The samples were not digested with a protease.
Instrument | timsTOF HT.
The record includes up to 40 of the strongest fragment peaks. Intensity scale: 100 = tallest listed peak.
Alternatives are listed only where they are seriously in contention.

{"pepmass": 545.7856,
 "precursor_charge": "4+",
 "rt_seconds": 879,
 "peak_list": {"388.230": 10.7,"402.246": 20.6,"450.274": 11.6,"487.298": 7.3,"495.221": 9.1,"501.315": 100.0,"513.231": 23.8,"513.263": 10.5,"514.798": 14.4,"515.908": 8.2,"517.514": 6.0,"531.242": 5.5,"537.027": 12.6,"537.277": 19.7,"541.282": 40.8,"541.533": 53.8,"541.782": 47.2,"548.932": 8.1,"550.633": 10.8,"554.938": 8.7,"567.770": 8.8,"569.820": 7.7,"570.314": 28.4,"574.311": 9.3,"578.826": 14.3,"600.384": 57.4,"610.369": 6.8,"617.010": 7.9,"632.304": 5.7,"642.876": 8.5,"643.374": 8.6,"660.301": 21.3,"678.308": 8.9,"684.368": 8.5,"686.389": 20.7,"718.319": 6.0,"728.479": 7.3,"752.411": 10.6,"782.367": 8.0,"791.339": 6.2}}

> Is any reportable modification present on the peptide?
No reportable modification.

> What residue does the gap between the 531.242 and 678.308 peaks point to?
The gap comes to 147.066. The residue that fits is phenylalanine (F), residue mass 147.068.

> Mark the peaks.
402.246 y3 | 501.315 y4 | 600.384 y5 | 728.479 y6 | 450.274 y8^2+ | 514.798 y9^2+ | 578.826 y10^2+ | 642.876 y11^2+ | 686.389 y12^2+ | 550.633 y14^3+ | 574.311 y15^3+ | 617.010 y16^3+ | 684.368 y18^3+ | 531.242 b5 | 678.308 b6 | 569.820 y10-H2O^2+ | 570.314 y10-NH3^2+ | 513.231 b5-H2O | 660.301 b6-H2O | 791.339 b7-H2O | 567.770 b10-H2O^2+ | 718.319 b13-NH3^2+ | 782.367 b14-NH3^2+ | 541.282 prec-H2O^4+ | 541.533 prec-NH3^4+ | 541.782 prec-NH3^4+ 13C | 643.374 y11^2+ 13C

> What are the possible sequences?
ESDKAFMSKQEGNKVVNRL [confident]

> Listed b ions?
b5 and b6.